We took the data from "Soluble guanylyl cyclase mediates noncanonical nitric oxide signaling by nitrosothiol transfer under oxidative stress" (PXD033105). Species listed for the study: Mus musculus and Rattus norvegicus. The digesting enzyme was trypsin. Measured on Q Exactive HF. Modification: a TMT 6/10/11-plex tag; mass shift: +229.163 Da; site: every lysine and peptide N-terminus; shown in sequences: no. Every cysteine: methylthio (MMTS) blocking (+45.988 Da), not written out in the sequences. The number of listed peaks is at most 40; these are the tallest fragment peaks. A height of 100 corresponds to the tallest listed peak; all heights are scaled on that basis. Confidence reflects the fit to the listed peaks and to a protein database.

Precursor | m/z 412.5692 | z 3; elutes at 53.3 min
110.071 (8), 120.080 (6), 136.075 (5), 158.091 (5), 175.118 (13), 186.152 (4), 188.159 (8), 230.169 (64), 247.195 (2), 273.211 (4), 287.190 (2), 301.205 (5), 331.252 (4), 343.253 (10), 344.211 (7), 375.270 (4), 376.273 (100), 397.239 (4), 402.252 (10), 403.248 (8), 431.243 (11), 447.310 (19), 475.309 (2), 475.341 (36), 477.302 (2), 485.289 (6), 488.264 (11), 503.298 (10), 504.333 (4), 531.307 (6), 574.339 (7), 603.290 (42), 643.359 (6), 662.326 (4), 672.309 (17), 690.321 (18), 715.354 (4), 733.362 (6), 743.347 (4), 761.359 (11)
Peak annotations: tag ion (230.17); b1 (287.19); b2 (344.21); y1 (376.27); a3 (403.25); b3 (431.24); y2 (475.34); b4 (488.26); b5 (603.29); a6 (662.33); b6-H2O (672.31); b6 (690.32); a7 (733.36); b7-H2O (743.35); b7 (761.36)
Match: GGSGDSAVK
How sure: confident
Formula: C46[13C]8H92N12[15N]2O18
Precursor mass error: -5.3 ppm
Explained intensity: 68%
Backbone bonds with an ion: 8 of 8
Neutral mass: 1234.686 Da
Stretches of unproven order: none